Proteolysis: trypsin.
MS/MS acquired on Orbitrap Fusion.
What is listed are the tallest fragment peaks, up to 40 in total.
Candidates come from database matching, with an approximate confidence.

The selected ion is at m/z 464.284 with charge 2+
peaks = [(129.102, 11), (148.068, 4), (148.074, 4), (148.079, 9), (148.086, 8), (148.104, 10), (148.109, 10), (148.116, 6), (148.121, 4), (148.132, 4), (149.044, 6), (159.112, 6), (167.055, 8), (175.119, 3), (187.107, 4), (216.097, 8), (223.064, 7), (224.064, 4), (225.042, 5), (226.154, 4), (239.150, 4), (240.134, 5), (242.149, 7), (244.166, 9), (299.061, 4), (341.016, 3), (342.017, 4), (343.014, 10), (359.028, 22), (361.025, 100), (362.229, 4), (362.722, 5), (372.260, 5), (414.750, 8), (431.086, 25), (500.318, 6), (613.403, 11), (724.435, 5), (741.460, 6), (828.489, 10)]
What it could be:
#1 VSQLQKPK 0.99
Intensity explained: 26% | Backbone bonds with an ion: 6 of 7 | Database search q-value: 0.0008
Labelled peaks: y5 613.403 | y1-H2O 129.102 | y7 828.489 | y2 244.166 | y7++ 414.750 | y4-NH3++ 242.149 | y4 500.318 | a2 159.112 | y6 741.460 | y3 372.260 | y6-NH3 724.435 | y6-NH3++ 362.722 | b2 187.107 | y2-H2O 226.154